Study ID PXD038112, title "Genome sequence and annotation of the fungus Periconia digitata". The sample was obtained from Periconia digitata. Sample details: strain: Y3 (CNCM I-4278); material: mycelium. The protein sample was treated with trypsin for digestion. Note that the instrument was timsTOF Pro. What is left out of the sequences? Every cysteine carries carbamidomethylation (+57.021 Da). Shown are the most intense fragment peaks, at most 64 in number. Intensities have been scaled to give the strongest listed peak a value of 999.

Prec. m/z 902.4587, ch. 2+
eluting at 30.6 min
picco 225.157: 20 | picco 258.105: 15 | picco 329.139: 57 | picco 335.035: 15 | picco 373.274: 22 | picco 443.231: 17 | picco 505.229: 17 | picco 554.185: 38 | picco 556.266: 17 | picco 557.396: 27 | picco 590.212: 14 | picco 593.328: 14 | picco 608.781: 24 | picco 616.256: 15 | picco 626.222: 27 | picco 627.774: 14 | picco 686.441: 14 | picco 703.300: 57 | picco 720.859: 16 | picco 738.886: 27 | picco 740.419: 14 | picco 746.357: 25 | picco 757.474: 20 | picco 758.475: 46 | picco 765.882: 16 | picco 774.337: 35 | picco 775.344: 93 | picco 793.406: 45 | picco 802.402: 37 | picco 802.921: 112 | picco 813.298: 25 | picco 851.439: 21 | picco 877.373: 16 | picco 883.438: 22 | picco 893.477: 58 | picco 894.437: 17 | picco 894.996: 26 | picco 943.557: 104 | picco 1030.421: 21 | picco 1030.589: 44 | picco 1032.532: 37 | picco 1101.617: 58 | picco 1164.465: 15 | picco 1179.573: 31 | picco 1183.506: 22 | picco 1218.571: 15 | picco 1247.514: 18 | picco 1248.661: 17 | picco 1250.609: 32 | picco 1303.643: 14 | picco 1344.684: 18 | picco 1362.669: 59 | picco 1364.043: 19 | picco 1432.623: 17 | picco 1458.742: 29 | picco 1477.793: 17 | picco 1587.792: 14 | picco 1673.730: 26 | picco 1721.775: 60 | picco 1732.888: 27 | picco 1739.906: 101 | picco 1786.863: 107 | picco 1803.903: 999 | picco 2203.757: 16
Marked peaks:
* 373.27 = y3
* 557.40 = y5
* 686.44 = y6
* 757.47 = y7
* 943.56 = y9
* 1030.59 = y10
* 1101.62 = y11
* 1248.66 = y12
* 1362.67 = y13
* 802.40 = y15++
* 1732.89 = y16
* 329.14 = b3
* 556.27 = b5
* 703.30 = b6
* 774.34 = b7
* 1247.51 = b12
* 1344.68 = y13-H2O
* 1458.74 = y14-NH3
* 793.41 = y15-H2O++
* 1030.42 = b10-NH3
* 1183.51 = b12-CH4SO
* 1803.90 = parent
* 258.11 = int GEA
Peptide matches:
* AEQINM[+15.9949]ASGEAEAILLK (99%)
Calculated monoisotopic mass: 1802.9084 Da
Bonds covered: 12 of 16
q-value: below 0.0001
Protein match: Band 7 domain-containing protein (PDIGIT_LOCUS1029, A0A9W4XDM8)
Location: 277-293
Species: Periconia digitata
Precursor neutral mass: 1802.903 Da
Order not shown by the fragments: G9-E10, A13-I14, L15-K17